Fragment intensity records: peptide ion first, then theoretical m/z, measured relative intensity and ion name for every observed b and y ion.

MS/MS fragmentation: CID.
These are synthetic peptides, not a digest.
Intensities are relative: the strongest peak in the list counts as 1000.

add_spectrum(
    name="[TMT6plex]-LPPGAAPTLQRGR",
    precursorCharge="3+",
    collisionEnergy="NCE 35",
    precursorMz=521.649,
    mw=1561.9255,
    mass=[175.119, 232.140, 315.196, 343.254, 365.720, 388.242, 414.246, 440.307, 449.764, 485.283, 513.794, 562.320, 594.381, 610.847, 629.384, 665.418, 666.404, 694.914, 730.432, 736.456, 827.485],
    abundance=[20, 20, 110, 200, 10, 10, 110, 20, 40, 30, 80, 110, 90, 1000, 10, 110, 60, 40, 10, 120, 30],
    ion=["y1", "y2", "y5++", "b1", "y6++", "y3", "y7++", "b2", "y8++", "y9++", "y10++", "y11++", "b4", "y12++", "y5", "b5", "b11++", "b12++", "y6", "b6", "y7"]
)

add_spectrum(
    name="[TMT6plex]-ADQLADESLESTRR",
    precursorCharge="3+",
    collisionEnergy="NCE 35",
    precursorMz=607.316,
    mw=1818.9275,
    mass=[175.119, 260.154, 301.207, 381.217, 416.234, 424.733, 432.268, 489.254, 519.300, 544.293, 546.768, 582.286, 638.828, 648.342, 657.377, 702.857, 728.414, 760.371, 761.426, 823.415, 843.441, 848.458, 972.484, 977.501, 1059.516, 1172.600, 1301.642],
    abundance=[30, 130, 40, 40, 290, 380, 20, 1000, 40, 220, 50, 30, 20, 50, 130, 210, 180, 80, 50, 490, 480, 20, 110, 20, 40, 10, 30],
    ion=["y1", "y4++", "b1", "y6++", "b2", "y7++", "y3", "y8++", "y4", "b3", "y9++", "y10++", "y11++", "y5", "b4", "y12++", "b5", "y13++", "y6", "b13++", "b6", "y7", "b7", "y8", "b8", "b9", "b10"]
)

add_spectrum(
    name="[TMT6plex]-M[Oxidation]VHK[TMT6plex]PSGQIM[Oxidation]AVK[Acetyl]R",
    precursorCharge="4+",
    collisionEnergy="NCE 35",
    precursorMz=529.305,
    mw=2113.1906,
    mass=[175.119, 222.650, 258.169, 307.170, 324.202, 331.686, 345.224, 356.553, 377.206, 385.563, 388.228, 404.571, 444.293, 447.257, 452.258, 476.274, 480.768, 484.951, 485.799, 501.296, 515.330, 524.284, 534.325, 546.982, 557.642, 572.811, 577.841, 580.005, 590.665, 606.352, 613.333, 647.367, 662.365, 670.381, 726.924, 751.440, 775.449, 800.441, 835.960, 1144.614],
    abundance=[20, 10, 20, 60, 120, 90, 100, 40, 30, 40, 180, 50, 190, 1000, 10, 580, 60, 890, 760, 60, 600, 20, 90, 30, 210, 210, 20, 20, 70, 90, 20, 60, 450, 590, 230, 60, 80, 20, 20, 30],
    ion=["y1", "y3++", "y4++", "b3++", "b4+++", "y5++", "y2", "b5+++", "b1", "b6+++", "y6++", "b7+++", "y3", "b8+++", "y7++", "b2", "y8++", "b9+++", "b4++", "y11+++", "y4", "y9++", "b5++", "y12+++", "b11+++", "y10++", "b6++", "y13+++", "b12+++", "b7++", "b3", "b13+++", "y5", "b8++", "b9++", "y11++", "y6", "b10++", "b11++", "y10"]
)

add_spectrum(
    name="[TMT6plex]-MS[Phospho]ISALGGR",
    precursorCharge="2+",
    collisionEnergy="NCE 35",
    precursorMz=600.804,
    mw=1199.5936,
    mass=[175.119, 289.162, 361.211, 402.246, 473.283, 528.209, 560.315, 641.293, 673.399, 728.325, 799.362, 840.398, 912.446, 969.468, 1026.489],
    abundance=[10, 30, 60, 80, 220, 130, 1000, 40, 370, 40, 30, 30, 40, 10, 30],
    ion=["y1", "y3", "b1", "y4", "y5", "b2", "y6", "b3", "y7", "b4", "b5", "y8", "b6", "b7", "b8"]
)

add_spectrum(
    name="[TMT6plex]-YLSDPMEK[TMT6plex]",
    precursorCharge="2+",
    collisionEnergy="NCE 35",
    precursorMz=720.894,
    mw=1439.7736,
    mass=[376.276, 393.234, 505.318, 506.318, 593.350, 636.359, 708.377, 733.412, 848.439, 935.471, 936.470, 1048.555, 1065.512],
    abundance=[110, 110, 60, 90, 60, 30, 990, 1000, 30, 90, 40, 80, 70],
    ion=["y1", "b1", "y2", "b2", "b3", "y3", "b4", "y4", "y5", "y6", "b6", "y7", "b7"]
)

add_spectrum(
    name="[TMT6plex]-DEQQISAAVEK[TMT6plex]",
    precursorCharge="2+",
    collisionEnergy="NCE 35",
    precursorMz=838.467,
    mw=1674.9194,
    mass=[345.197, 376.276, 474.240, 505.318, 601.851, 602.298, 604.387, 675.424, 730.357, 746.461, 833.493, 843.441, 930.473, 946.577, 1001.510, 1072.547, 1074.636, 1171.616, 1202.694, 1300.658, 1331.737],
    abundance=[300, 540, 300, 480, 20, 330, 400, 450, 1000, 320, 20, 240, 280, 420, 260, 390, 230, 300, 190, 280, 150],
    ion=["b1", "y1", "b2", "y2", "y9++", "b3", "y3", "y4", "b4", "y5", "y6", "b5", "b6", "y7", "b7", "b8", "y8", "b9", "y9", "b10", "y10"]
)

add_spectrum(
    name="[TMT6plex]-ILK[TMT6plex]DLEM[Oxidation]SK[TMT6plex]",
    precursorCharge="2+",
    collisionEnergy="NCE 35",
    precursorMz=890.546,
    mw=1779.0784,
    mass=[343.254, 376.276, 456.338, 463.308, 464.815, 585.879, 610.343, 659.396, 662.881, 702.912, 719.423, 739.386, 813.596, 852.470, 928.623, 967.497, 1041.707, 1170.750, 1317.785, 1324.755, 1404.817, 1437.839],
    abundance=[90, 110, 70, 110, 60, 60, 110, 20, 20, 30, 100, 30, 360, 330, 1000, 100, 100, 380, 40, 40, 40, 60],
    ion=["b1", "y1", "b2", "y2", "b4++", "b6++", "y3", "b7++", "y7++", "b8++", "y8++", "y4", "b3", "y5", "b4", "y6", "b5", "b6", "b7", "y7", "b8", "y8"]
)

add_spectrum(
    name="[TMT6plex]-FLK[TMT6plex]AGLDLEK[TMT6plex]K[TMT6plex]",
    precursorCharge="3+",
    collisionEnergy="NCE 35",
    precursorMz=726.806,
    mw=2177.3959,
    mass=[367.270, 376.276, 377.239, 424.294, 431.792, 459.812, 488.323, 490.323, 544.865, 545.847, 602.379, 630.900, 658.921, 666.419, 733.534, 845.048, 847.581, 862.576, 901.590, 918.618, 975.660, 1088.723, 1090.687, 1203.750, 1260.793, 1316.834, 1331.830, 1445.877],
    abundance=[90, 80, 60, 20, 20, 30, 1000, 40, 30, 80, 600, 60, 60, 140, 60, 70, 70, 40, 240, 40, 410, 30, 40, 350, 30, 10, 20, 40],
    ion=["y2++", "y1", "b1", "b3++", "y3++", "b4++", "b5++", "b2", "b6++", "y5++", "b7++", "y7++", "b8++", "y8++", "y2", "y9++", "b3", "y3", "y10++", "b4", "y4", "b6", "y5", "b7", "y7", "b8", "y8", "b9"]
)